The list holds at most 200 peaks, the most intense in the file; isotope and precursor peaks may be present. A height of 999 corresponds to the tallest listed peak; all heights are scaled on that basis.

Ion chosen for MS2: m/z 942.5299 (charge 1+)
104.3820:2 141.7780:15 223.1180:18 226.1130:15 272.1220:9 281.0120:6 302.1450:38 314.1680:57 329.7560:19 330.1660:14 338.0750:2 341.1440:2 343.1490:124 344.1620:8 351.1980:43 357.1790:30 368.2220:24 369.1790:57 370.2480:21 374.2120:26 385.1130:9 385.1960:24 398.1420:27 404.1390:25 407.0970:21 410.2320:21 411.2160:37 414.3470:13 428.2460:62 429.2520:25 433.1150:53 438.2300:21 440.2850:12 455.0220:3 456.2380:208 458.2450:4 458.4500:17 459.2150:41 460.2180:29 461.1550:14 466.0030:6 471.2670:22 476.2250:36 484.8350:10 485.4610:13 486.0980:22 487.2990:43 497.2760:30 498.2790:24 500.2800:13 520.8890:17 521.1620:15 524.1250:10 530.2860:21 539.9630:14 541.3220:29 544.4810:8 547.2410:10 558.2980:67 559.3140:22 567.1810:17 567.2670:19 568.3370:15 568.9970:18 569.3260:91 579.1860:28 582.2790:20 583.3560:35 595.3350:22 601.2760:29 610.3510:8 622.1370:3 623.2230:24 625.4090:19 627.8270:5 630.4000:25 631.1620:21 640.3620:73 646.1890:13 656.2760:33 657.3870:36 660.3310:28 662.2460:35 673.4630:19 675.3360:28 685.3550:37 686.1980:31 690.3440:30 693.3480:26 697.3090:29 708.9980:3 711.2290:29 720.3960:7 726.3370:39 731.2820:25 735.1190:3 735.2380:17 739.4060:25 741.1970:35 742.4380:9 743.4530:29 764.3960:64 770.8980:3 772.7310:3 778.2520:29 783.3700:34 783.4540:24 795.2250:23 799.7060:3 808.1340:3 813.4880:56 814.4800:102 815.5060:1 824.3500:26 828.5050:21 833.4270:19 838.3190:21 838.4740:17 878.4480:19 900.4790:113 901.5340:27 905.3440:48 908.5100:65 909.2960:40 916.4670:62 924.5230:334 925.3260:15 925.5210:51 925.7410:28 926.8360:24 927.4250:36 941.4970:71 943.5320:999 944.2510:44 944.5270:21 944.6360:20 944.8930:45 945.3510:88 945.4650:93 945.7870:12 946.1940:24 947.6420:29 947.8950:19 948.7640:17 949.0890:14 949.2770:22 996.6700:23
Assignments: 272.12 is b3 | 374.21 is y3 | 428.25 is a5 | 429.25 is a5 13C | 438.23 is b5-H2O | 456.24 is b5 | 487.30 is y4 | 569.33 is b6 | 583.36 is y5-NH3 | 640.36 is b7 | 813.49 is y8 | 924.52 is precursor-H2O | 925.52 is precursor-H2O 13C
Putative peptide: EAAAIIAQR
Confidence in the match: very high
Mods: none
Molecular formula: C40H71N13O13
Share of listed intensity explained: 19%
Backbone bonds with an ion: 5 of 8
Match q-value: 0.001
From protein: Drebrin (DBN1, Q16643)
Taxon: Homo sapiens
Precursor neutral mass: 941.523 Da
Residues whose order the peaks leave open: A4-I5, Q8-R9

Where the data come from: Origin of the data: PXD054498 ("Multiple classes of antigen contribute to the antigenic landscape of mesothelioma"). Material from Homo sapiens was analysed. The sample: material: pleural effusion cells; clinical group: epithelioid malignant pleural mesothelioma; extract: HLA class I peptides (W6/32 immunoprecipitation). There was no protease digestion in this experiment. Spectra were acquired on Bruker Daltonics timsTOF series.